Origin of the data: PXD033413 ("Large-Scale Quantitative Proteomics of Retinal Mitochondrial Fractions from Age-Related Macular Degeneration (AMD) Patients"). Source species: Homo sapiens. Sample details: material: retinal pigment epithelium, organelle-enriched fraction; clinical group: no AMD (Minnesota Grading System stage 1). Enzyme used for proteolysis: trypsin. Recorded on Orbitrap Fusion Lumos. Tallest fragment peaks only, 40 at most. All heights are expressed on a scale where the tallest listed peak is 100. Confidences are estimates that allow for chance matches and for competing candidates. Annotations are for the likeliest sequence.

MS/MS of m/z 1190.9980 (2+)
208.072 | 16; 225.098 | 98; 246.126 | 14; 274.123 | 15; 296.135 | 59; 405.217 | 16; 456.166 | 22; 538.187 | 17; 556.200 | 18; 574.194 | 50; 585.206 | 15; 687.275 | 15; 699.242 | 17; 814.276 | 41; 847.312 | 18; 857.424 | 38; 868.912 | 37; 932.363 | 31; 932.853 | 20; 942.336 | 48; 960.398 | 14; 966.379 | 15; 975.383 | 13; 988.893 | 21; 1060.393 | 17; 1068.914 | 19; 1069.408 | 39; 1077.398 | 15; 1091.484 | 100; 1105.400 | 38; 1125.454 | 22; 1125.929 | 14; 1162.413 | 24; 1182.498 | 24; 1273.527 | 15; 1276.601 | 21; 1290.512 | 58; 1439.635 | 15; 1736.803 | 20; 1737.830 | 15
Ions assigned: 225.098 (b2), 246.126 (int(IC(+57.02)-CO)), 274.123 (int(IC(+57.02))), 296.135 (b3), 405.217 (y3), 456.166 (b4), 574.194 (int(PGGC(+57.02)SD)), 585.206 (b5), 699.242 (b6), 814.276 (b7), 932.363 (b17²⁺), 942.336 (b8), 988.893 (b18²⁺), 1060.393 (b19-NH3²⁺), 1068.914 (b19²⁺), 1069.408 (b19²⁺ isotope), 1077.398 (a9), 1091.484 (y10), 1105.400 (b9), 1125.454 (b20²⁺), 1162.413 (b10), 1182.498 (p-NH3²⁺), 1276.601 (y12), 1290.512 (b11)
What it could be:
#1 SHAC(+57.02)ENDQYGKPGGC(+57.02)SDIC(+57.02)LL | 99%
Formula: C96H149N29O36S3; Theoretical neutral mass: 2379.9882 Da; Share of listed intensity explained: 73%; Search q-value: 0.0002; From protein: Prolow-density lipoprotein receptor-related protein 1 (LRP1, Q07954); Observed mass: 2379.981 Da